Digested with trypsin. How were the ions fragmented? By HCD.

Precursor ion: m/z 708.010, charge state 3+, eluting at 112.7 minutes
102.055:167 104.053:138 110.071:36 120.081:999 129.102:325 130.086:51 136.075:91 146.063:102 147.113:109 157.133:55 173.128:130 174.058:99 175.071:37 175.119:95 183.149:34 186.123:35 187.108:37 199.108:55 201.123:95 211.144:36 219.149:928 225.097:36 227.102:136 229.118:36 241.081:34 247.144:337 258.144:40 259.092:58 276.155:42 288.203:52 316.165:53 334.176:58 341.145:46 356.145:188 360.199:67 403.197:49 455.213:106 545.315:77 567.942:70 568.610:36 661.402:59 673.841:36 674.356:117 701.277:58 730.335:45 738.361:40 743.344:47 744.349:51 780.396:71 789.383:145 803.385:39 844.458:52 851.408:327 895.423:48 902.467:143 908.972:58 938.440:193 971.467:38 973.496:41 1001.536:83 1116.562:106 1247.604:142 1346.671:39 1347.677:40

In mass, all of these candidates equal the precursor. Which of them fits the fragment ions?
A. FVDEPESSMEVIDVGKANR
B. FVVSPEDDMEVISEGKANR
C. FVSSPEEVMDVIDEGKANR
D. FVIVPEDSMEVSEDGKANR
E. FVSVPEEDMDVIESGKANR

Candidate C: FVSSPEEVMDVIDEGKANR. For the b and y ions, the match counts are 5 for A, 6 for B, 16 for C, 6 for D and 6 for E.

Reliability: confident
What each peak is:
| m/z | ion |
|---|---|
| 175.12 | y1 +R |
| 360.20 | y3 +AN |
| 545.32 | y5 +GK |
| 674.36 | y6 +E |
| 789.38 | y7 +D |
| 902.47 | y8 +I |
| 1001.54 | y9 +V |
| 1116.56 | y10 +D |
| 1247.60 | y11 +M |
| 1346.67 | y12 +V |
| 673.84 | y12++ |
| 738.36 | y13++ +E |
| 851.41 | y15++ +PE |
| 938.44 | y17++ +SS |
| 247.14 | b2 +FV |
| 334.18 | b3 +S |
| 316.17 | b3-H2O |
| 403.20 | b4-H2O |
| 219.15 | a2 |
| 175.07 | internal-SS |
| 186.12 | internal-GK |
| 187.11 | internal-VS |
| 199.11 | internal-PE-CO |
| 201.12 | internal-EV-CO |
| 227.10 | internal-PE |
| 229.12 | internal-EV |
| 241.08 | internal-EE-H2O |
| 259.09 | internal-EE |
| 356.15 | internal-PEE |
| 455.21 | internal-PEEV |
| 701.28 | internal-PEEVMD |
| 102.06 | imm E |
| 104.05 | imm M |
| 120.08 | imm F |
| 1347.68 | y12 isotope |